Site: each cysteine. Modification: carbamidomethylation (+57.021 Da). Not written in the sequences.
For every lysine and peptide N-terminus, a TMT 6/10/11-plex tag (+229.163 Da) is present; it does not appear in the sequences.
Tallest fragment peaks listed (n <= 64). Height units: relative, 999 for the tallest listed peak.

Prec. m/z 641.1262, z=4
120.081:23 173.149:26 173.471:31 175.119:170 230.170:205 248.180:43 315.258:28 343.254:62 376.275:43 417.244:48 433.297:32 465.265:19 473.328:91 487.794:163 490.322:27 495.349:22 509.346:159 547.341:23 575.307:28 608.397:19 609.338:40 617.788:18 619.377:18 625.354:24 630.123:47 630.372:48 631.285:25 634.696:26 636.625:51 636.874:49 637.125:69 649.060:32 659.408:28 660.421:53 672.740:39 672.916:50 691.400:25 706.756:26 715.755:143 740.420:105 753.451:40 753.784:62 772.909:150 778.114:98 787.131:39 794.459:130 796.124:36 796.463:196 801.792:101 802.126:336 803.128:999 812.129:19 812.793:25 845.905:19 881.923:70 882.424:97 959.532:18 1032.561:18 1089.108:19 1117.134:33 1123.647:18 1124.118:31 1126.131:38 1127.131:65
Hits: {"LFGLKPTEQDKAELER": "99%"}
Molecular formula: C107[13C]12H196N25[15N]3O33 | Matched intensity: 45% | Cleavages seen: 13 of 15 | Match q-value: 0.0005 | Organism: Chaetomium thermophilum | Order not shown by the fragments: P6-T7, Q9-D10
Labelled peaks: y1 (175.119), y3 (417.244), y6++ (487.794), y8++ (609.338), y11++ (772.909), y12+++ (634.696), y14+++ (691.400), y15+++ (740.420), b1 (343.254), b2 (490.322), b3 (547.341), b4 (660.421), b5++ (509.346), b7++ (608.397), b8++ (672.916), b10++ (794.459), b11+++ (649.060), b12+++ (672.740), b13+++ (715.755), b14+++ (753.451), b15+++ (796.463), a1 (315.258), precursor-H2O++++ (636.625), precursor-NH3++++ (636.874), imm F (120.081), whole tag (230.170), precursor-NH3++++ isotope (637.125), b14+++ isotope (753.784)

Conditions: Species: Thermochaetoides thermophila. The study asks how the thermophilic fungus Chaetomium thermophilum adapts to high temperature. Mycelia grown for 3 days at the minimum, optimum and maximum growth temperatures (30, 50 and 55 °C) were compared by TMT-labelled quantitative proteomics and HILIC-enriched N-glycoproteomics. Digestion enzyme: trypsin. Measured on Q Exactive Plus (HCD).